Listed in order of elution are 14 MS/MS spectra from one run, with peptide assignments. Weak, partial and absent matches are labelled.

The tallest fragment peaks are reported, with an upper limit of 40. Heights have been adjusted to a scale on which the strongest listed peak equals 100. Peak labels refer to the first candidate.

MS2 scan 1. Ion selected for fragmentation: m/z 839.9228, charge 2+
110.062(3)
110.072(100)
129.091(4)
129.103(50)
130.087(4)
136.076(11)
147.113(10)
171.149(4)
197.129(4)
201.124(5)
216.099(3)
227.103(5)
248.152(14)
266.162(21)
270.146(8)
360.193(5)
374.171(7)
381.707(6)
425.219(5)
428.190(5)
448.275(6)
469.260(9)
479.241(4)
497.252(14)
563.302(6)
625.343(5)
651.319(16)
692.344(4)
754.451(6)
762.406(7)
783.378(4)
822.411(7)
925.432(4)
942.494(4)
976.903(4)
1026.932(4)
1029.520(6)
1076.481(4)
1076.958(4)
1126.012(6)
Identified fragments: 147.113 y1 +K; 448.275 y4 +TSI; 563.302 y5 +N(deam); 692.344 y6 +E; 942.494 y8 +HL; 1029.520 y9 +S; 783.378 y14 2+; 201.124 b2 +LS; 129.103 y1-H2O; 130.087 y1-NH3; 270.146 b3-H2O; 216.099 internal QS; 110.072 imm(H); 136.076 imm(Y)
Best candidate: LSSYAQSHLEN(deam)TSIK
Probability: 98%
PTMs: deamidation on N11
Calculated monoisotopic mass: 1677.8210 Da
Protein's organism: Saccharomyces cerevisiae
Measured neutral mass: 1677.831 Da

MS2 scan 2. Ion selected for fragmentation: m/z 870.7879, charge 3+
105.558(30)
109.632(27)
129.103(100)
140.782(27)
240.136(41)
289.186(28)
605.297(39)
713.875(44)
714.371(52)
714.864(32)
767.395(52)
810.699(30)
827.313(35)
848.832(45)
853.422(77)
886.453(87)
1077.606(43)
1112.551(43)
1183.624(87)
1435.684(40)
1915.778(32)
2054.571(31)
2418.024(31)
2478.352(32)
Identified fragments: 289.186 y3 +AAK; 886.453 y8; 1183.624 y11 +PSL; 1435.684 y13 +HD; 1112.551 y20 2+; 1077.606 b9; 713.875 b12 2+ +PHD; 129.103 y1-H2O; 714.371 y6-H2O; 240.136 b2-H2O
Best candidate: KEKPMLHNVPHDPSLPGQWEAAK via the M+1 peak
Probability: 90%
PTMs: none
Calculated monoisotopic mass: 2608.3220 Da
Protein's organism: Saccharomyces cerevisiae
Measured neutral mass: 2609.342 Da (M+1 peak)

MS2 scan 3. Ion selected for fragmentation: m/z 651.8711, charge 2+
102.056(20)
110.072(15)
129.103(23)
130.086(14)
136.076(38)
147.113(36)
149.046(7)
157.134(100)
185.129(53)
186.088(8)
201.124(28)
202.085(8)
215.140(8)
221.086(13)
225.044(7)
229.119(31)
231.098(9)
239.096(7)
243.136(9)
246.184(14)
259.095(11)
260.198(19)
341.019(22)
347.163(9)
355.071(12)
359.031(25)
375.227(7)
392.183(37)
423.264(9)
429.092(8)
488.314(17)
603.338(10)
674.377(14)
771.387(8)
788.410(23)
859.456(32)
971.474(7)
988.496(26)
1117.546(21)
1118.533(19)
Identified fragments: -
Best candidate: none found
Measured neutral mass: 1301.728 Da

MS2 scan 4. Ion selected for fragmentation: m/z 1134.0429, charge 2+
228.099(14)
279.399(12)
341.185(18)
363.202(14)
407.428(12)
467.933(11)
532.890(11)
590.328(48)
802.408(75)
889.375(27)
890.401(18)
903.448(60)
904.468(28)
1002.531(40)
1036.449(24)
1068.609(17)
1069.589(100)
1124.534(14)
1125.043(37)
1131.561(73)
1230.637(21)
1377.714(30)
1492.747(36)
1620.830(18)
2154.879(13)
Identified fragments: 363.202 y3 +STR; 590.328 y5 +NI; 802.408 y7 +PD; 903.448 y8 +T; 1002.531 y9 +V; 1131.561 y10 +E; 1230.637 y11 +V; 1377.714 y12 +F; 1492.747 y13 +D; 1620.830 y14 +K; 889.375 b9; 1036.449 b10 +F; 228.099 b3-H2O; 1124.534 precursor-H2O 2+; 1125.043 precursor-NH3 2+; 341.185 internal PDK
Best candidate: GSTMGPDKDFVEVTPDNISTR via the M+1 peak
Probability: 99%
PTMs: none
Calculated monoisotopic mass: 2265.0583 Da
Protein's organism: Saccharomyces cerevisiae
Measured neutral mass: 2266.071 Da (M+1 peak)

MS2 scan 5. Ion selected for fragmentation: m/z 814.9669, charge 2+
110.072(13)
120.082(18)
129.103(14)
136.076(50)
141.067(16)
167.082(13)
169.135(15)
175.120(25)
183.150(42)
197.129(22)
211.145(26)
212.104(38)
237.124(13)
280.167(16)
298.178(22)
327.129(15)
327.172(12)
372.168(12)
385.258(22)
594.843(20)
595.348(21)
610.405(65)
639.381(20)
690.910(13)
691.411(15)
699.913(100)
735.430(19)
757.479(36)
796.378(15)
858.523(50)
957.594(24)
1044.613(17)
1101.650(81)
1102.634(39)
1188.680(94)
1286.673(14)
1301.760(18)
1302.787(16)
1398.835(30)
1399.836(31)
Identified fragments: 175.120 y1 +R; 385.258 y3 +PL; 610.405 y5 +PK; 757.479 y6 +F; 858.523 y7 +T; 957.594 y8 +V; 1101.650 y10 +GS; 1188.680 y11 +S; 594.843 y11 2+; 1301.760 y12 +L; 699.913 y13 2+ +P; 735.430 y14 2+ +A; 327.172 b4; 690.910 y13-H2O 2+; 141.067 b2-H2O; 212.104 b3-H2O; 183.150 internal PL-CO; 211.145 internal PL; 280.167 internal PLS-H2O; 298.178 internal PLS; 120.082 imm(F); 595.348 y11 2+ iso1; 691.411 y13-H2O 2+ iso1
Best candidate: GTAPLSGSVTFPKPLR via the M+1 peak
Probability: 99%
PTMs: none
Calculated monoisotopic mass: 1626.9093 Da
Protein's organism: Saccharomyces cerevisiae
Measured neutral mass: 1627.919 Da (M+1 peak)

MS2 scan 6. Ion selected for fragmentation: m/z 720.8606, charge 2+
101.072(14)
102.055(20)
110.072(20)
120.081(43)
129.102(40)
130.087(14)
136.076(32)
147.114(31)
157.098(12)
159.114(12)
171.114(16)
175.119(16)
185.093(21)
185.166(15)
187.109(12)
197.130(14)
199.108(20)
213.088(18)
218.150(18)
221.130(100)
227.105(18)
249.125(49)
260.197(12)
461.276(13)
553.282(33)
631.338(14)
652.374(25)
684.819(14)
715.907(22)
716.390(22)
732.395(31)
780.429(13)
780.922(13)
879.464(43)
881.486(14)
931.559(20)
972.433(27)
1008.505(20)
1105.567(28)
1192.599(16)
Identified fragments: 147.114 y1 +K; 218.150 y2 +A; 631.338 y6; 732.395 y7 +T; 879.464 y8 +F; 1008.505 y9 +E; 1105.567 y10 +P; 553.282 y10 2+; 1192.599 y11 +S; 249.125 b2 +TF; 129.102 y1-H2O; 130.087 y1-NH3; 221.130 a2; 157.098 internal SP-CO; 171.114 internal AV; 185.093 internal SP; 199.108 internal PE-CO; 227.105 internal PE; 102.055 imm(E); 120.081 imm(F)
Best candidate: TFSPEFTNAVEAK
Probability: 99%
PTMs: none
Calculated monoisotopic mass: 1439.6933 Da
Protein's organism: Saccharomyces cerevisiae
Measured neutral mass: 1439.707 Da

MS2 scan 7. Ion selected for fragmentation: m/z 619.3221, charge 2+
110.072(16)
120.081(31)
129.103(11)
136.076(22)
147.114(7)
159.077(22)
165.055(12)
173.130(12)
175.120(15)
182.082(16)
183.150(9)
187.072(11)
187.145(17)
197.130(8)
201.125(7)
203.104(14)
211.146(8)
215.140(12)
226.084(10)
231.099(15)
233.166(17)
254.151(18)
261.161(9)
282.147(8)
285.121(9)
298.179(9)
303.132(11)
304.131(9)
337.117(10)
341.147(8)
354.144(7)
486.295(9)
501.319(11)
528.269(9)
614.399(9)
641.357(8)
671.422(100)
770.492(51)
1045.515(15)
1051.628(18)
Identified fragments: 182.082 y1 +Y; 231.099 b2 +TE; 528.269 b5 +SPI; 641.357 b6 +I; 203.104 a2; 136.076 imm(Y)
Best candidate: TESPIISNTLY
Probability: 80%
Close rivals: anything else - 20%
Measured neutral mass: 1236.630 Da

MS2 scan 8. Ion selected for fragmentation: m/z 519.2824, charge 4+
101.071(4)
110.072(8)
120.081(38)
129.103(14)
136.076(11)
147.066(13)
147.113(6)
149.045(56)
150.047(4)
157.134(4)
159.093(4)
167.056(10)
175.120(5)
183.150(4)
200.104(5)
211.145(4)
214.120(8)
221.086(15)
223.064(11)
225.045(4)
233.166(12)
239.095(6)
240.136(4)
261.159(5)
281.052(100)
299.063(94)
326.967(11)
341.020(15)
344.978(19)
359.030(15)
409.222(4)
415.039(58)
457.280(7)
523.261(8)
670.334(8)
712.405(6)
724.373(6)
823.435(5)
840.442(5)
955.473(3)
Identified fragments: 175.120 y1 +R; 409.222 y3 +SF; 523.261 y4 +N; 670.334 y5 +F; 840.442 y7 +AV; 200.104 b2 +AQ; 261.159 b5-NH3 2+; 101.071 imm(Q); 110.072 imm(H); 120.081 imm(F)
Best candidate: AQKPLQGIFHNAVFNSFR
Probability: 90%
PTMs: none
Calculated monoisotopic mass: 2073.0908 Da
Protein's organism: Saccharomyces cerevisiae
Measured neutral mass: 2073.100 Da

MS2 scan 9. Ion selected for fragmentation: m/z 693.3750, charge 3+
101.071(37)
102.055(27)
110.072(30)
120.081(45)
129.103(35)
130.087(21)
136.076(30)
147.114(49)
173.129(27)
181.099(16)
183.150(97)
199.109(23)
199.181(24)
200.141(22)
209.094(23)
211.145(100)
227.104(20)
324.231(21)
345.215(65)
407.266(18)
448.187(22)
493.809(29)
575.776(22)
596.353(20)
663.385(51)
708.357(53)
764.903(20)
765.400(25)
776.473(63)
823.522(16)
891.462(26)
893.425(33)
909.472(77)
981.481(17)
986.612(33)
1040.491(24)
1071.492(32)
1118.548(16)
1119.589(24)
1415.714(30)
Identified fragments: 147.114 y1 +K; 345.215 y3 +PT; 981.481 y9; 1118.548 y10 +H; 1415.714 y13 +PTV; 708.357 y13 2+; 764.903 y14 2+ +I; 227.104 b2 +EP; 129.103 y1-H2O; 130.087 y1-NH3; 209.094 b2-H2O; 102.055 a1; 199.109 a2; 324.231 internal IPI; 110.072 imm(H); 136.076 imm(Y); 765.400 y14 2+ iso1
Best candidate: EPIPIIPTVHYN(deam)MGGIPTK
Probability: 75%
Close rivals: anything else - 25%
Measured neutral mass: 2077.103 Da

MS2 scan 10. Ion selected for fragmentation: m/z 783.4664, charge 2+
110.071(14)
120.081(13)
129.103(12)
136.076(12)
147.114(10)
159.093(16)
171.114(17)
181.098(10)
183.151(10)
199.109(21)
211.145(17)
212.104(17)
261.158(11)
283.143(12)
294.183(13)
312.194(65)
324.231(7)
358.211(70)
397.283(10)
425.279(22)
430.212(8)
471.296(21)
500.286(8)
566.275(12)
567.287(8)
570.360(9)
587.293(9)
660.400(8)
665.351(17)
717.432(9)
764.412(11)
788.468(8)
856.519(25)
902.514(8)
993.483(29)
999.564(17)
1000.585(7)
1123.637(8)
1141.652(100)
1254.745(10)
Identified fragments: 147.114 y1 +K; 660.400 y6; 856.519 y8 +PV; 1141.652 y11 +PST; 1254.745 y12 +L; 199.109 b2 +TP; 312.194 b3 +L; 425.279 b4 +L; 129.103 y1-H2O; 1123.637 y11-H2O; 181.098 b2-H2O; 294.183 b3-H2O; 171.114 a2; 397.283 a4; 183.151 internal PL-CO; 211.145 internal PL; 324.231 internal PLL
Best candidate: TPLLPSTPVGTIELK
Probability: 90%
PTMs: none
Calculated monoisotopic mass: 1564.9076 Da
Protein's organism: Saccharomyces cerevisiae
Measured neutral mass: 1564.918 Da

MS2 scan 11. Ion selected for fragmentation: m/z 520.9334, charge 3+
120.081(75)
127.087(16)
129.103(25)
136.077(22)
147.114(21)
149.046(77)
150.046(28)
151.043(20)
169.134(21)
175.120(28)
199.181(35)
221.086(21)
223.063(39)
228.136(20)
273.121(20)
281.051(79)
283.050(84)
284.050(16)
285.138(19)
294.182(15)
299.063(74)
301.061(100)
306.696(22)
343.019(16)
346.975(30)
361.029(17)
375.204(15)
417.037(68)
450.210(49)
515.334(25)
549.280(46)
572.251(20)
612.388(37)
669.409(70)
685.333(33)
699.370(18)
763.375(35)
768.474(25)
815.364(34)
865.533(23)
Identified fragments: 175.120 y1 +R; 450.210 y3 +GW(diox); 549.280 y4 +V; 763.375 y6 +DV; 285.138 b2 +FH; 572.251 b5 +TDA; 685.333 b6 +I; 120.081 imm(F)
Best candidate: FHTDAIIDVVGW(diox)R
Probability: 90%
PTMs: dioxidation on W12
Calculated monoisotopic mass: 1559.7732 Da
Protein's organism: Saccharomyces cerevisiae
Measured neutral mass: 1559.778 Da

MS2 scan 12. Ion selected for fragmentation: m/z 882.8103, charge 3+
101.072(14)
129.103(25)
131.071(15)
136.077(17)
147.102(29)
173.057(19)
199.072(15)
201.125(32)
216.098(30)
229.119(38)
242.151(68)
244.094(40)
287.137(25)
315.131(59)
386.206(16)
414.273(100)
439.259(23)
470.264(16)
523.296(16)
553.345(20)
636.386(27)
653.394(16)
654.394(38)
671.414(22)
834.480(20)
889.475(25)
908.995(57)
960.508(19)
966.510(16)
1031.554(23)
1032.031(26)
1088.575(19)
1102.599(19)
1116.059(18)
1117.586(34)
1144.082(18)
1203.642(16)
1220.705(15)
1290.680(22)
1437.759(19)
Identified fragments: 1220.705 y10; 908.995 y15 2+; 966.510 y16 2+ +D; 1032.031 y17 2+ +M; 1088.575 y18 2+ +I; 229.119 b2 +EV; 470.264 b4 +IQ; 129.103 y1-H2O; 1144.082 y19-NH3 2+; 201.125 a2; 101.072 imm(Q)
Best candidate: EVIQIMDPEQEIALKEFDKLEK via the M+1 peak
Probability: 90%
PTMs: none
Calculated monoisotopic mass: 2644.3670 Da
Protein's organism: Saccharomyces cerevisiae
Measured neutral mass: 2645.409 Da (M+1 peak)

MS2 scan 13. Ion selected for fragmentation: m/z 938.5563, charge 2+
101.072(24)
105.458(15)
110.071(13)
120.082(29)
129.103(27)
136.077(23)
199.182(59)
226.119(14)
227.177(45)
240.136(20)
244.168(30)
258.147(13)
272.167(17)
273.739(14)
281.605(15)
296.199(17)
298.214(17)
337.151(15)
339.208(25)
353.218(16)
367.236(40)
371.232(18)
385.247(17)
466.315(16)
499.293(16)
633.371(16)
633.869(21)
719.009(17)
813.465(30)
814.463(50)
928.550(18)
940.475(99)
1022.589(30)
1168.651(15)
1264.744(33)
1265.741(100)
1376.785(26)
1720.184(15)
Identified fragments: 244.168 y2 +PK; 813.465 y7; 1264.744 y11; 227.177 b2 +LI; 298.214 b3 +A; 385.247 b4 +S; 129.103 y1-H2O; 367.236 b4-H2O; 199.182 a2; 240.136 internal ASV-H2O; 258.147 internal ASV; 339.208 internal PQL; 371.232 internal IASV; 101.072 imm(Q)
Best candidate: LIASVQPQLLPMLVEPK
Probability: 90%
PTMs: none
Calculated monoisotopic mass: 1875.0903 Da
Protein's organism: Saccharomyces cerevisiae
Measured neutral mass: 1875.098 Da

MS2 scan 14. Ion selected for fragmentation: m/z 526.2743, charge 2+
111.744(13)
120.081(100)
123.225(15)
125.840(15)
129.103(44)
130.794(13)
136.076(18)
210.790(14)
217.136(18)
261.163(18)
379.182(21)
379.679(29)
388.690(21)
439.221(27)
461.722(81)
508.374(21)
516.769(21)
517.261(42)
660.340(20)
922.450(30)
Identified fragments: 922.450 y8; 461.722 y8 2+; 660.340 b6; 516.769 precursor-H2O 2+; 517.261 precursor-NH3 2+
Best candidate: KSSNSRSER via the M+1 peak
Probability: 30%
Close rivals: anything else - 70%
Measured neutral mass: 1050.534 Da (M+1 peak)

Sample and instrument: The origin of the sample is Saccharomyces cerevisiae. Conditions of this sample: material: mitochondria; genotype: wild type; method: Orbitrap Exploris 480, DDA positive mode. The enzyme used for digestion was trypsin. The fragmentation method was HCD.